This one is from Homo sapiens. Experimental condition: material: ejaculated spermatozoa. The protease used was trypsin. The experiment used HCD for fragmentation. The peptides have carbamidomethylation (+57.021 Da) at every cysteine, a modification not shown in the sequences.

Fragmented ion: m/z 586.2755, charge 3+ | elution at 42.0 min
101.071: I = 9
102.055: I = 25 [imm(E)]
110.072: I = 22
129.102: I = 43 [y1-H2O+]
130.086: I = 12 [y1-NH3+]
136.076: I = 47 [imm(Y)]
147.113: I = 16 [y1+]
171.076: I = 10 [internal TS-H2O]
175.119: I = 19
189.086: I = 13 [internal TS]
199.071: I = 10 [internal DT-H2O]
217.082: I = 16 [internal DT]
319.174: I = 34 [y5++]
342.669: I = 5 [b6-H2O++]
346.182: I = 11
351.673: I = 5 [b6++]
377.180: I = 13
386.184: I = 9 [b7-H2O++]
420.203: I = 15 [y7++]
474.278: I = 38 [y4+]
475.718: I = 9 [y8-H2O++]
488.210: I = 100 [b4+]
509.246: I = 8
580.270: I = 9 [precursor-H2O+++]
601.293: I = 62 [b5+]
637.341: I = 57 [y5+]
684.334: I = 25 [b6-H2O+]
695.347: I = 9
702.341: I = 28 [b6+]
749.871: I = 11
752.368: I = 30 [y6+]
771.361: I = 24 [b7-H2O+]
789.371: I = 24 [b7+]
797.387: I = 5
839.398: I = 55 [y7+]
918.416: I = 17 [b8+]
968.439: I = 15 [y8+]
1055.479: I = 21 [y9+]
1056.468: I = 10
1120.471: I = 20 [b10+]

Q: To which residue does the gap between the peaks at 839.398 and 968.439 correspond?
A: The observed gap, 129.041, agrees with the residue mass of glutamate (E), 129.043.

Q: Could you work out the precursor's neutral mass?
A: First m/z − 1.00728, then × 3: 1755.805 Da.

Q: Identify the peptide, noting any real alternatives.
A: RDTDITSESDYGNRK
Estimated probability: 0.99